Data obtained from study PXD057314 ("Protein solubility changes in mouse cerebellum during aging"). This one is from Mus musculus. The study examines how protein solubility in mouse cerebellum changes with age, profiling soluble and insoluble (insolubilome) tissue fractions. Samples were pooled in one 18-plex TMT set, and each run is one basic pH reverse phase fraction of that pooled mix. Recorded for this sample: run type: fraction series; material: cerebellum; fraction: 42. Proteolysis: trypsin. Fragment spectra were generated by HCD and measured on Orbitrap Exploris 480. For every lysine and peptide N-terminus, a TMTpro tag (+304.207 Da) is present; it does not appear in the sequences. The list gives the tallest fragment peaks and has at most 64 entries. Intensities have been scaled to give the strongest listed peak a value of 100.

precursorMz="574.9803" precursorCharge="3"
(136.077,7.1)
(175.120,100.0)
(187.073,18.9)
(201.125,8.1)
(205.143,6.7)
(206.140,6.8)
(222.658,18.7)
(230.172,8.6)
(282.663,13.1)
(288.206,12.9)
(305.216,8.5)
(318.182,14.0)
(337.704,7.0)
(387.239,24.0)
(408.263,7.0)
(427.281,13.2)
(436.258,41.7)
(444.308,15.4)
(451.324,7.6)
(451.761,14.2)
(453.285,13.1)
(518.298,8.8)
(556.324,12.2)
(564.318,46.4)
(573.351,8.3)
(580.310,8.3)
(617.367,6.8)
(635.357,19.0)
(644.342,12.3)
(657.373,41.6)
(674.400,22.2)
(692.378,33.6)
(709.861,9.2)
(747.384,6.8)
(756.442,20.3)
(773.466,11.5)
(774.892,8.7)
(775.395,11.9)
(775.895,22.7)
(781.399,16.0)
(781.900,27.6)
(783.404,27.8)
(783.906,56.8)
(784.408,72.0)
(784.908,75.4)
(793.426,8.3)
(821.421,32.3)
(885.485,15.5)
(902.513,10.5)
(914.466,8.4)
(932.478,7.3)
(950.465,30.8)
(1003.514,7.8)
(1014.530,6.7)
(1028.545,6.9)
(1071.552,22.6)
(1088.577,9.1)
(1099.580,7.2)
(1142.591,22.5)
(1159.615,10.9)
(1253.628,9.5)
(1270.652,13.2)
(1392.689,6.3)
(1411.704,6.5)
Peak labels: 175.120 = y1; 564.318 = b2; 436.258 = b1; 657.373 = y5-NH3; 692.378 = b4; 821.421 = b5; 950.465 = b6; 387.239 = y6^2; 1071.552 = y9-NH3; 1142.591 = y10-NH3; 674.400 = y5; 756.442 = y6-NH3; 635.357 = b3; 187.073 = internal GE; 222.658 = y3^2; 885.485 = y7-NH3; 444.308 = y3; 451.761 = y7^2; 427.281 = y3-NH3; 1270.652 = y11-NH3; 644.342 = y11^2; 556.324 = y4-NH3; 773.466 = y6; 1159.615 = y10; 902.513 = y7; 1088.577 = y9; 305.216 = tag ion; 580.310 = y10^2; 573.351 = y4; 793.426 = a5; 201.125 = internal VT; 408.263 = a1; 337.704 = y5^2; 1014.530 = y8-NH3
Leading candidate: MQAGEEVTELRR
Confidence in the match: firm
Chemical formula: C65[13C]7H124N20[15N]2O24S
Monoisotopic mass: 1721.9055 Da
Precursor error: +7.9 ppm
Cleavages seen: 10 of 11
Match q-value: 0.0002
Neutral mass: 1721.919 Da
Residues whose order the peaks leave open: L10-R11